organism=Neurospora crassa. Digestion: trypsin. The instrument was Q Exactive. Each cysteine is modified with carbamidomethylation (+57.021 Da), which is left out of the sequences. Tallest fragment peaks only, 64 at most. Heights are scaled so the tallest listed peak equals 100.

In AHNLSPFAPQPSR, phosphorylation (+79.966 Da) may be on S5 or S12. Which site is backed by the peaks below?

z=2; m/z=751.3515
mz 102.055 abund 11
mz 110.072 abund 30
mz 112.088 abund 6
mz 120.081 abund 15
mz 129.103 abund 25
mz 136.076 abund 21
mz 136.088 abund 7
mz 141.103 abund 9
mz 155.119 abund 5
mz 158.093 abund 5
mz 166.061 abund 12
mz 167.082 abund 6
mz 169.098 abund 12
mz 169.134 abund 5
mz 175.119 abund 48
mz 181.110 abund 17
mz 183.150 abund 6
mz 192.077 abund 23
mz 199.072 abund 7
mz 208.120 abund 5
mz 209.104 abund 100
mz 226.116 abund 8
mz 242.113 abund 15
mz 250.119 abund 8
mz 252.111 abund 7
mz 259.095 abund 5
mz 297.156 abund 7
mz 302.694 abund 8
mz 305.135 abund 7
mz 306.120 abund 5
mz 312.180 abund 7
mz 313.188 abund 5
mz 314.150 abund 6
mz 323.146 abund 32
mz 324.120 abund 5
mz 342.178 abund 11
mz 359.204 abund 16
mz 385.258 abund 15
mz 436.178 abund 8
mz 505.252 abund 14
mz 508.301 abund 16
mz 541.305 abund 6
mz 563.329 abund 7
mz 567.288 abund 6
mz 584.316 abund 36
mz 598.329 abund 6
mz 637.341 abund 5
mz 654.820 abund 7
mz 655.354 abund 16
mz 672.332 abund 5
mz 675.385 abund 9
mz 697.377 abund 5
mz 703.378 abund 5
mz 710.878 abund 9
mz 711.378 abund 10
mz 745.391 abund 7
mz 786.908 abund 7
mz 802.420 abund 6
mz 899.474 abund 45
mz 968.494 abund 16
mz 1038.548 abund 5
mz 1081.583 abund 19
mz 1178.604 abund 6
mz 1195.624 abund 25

Judged by y5 at 584.316, y6 at 655.354 and y8 at 899.474, the fit is to S5 and not to S12. The site turns out to be S5: AHNLS[+79.9663]PFAPQPSR.

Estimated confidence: secure
Annotation: {"H immonium": 110.072, "R-NH3 immonium": 112.088, "F immonium": 120.081, "internal AP-CO": 141.103, "y1-NH3": 158.093, "internal AP": 169.098, "y1": 175.119, "a2": 181.110, "b2": 209.104, "internal HN": 252.111, "internal APQ": 297.156, "b3-H2O": 305.135, "b3-NH3": 306.120, "b3": 323.146, "y3-NH3": 342.178, "y3": 359.204, "b5-H3PO4": 505.252, "y5-NH3": 567.288, "y5": 584.316, "y6-H2O": 637.341, "y6": 655.354, "y7": 802.420, "y8": 899.474, "y9-H3PO4": 968.494, "y10-H3PO4": 1081.583, "y11-H3PO4": 1195.624}